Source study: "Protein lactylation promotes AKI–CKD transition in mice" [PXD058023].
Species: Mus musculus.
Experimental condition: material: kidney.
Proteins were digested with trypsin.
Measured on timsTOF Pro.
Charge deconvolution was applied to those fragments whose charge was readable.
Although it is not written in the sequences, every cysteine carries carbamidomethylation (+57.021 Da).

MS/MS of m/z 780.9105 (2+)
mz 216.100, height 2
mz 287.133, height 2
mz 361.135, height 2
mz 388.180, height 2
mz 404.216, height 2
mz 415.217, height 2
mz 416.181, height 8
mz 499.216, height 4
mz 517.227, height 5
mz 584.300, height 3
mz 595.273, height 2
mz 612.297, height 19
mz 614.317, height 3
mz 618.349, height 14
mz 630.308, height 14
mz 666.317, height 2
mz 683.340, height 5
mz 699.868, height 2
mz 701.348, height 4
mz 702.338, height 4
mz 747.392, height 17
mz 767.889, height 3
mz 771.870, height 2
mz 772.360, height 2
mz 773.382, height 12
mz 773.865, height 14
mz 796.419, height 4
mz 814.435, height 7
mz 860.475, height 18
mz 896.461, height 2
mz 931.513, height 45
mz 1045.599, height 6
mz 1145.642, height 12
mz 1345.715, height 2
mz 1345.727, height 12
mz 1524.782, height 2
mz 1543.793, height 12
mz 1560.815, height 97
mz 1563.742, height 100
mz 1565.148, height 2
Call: SQAETIALEK[+86.0368]EQK, probable
Modified residues: hydroxyisobutyrylation on K10; Formula: C66H113N17O26; Precursor mass error: +1.4 ppm; Cleavages seen: 9 of 12; Protein: Homeobox protein cut-like 1 (Cux1, P53564); Position in protein: 155-167; Protein's organism: Mus musculus; Order not fixed by the main ion series: S1-Q2, E11-K13
Labelled peaks: b_2 (216.10) | b_3 (287.13) | y_3 (404.22) | internal-AETI (415.22) | b_4 (416.18) | b_5-H2O (499.22) | b_5 (517.23) | b_6-H2O (612.30) | y_4 (618.35) | b_6 (630.31) | b_7-H2O (683.34) | b_7 (701.35) | y_5 (747.39) | b_8-H2O (796.42) | b_8 (814.44) | y_6 (860.48) | y_7 (931.51) | y_9 (1145.64) | y_11 (1345.72) | p (1560.82)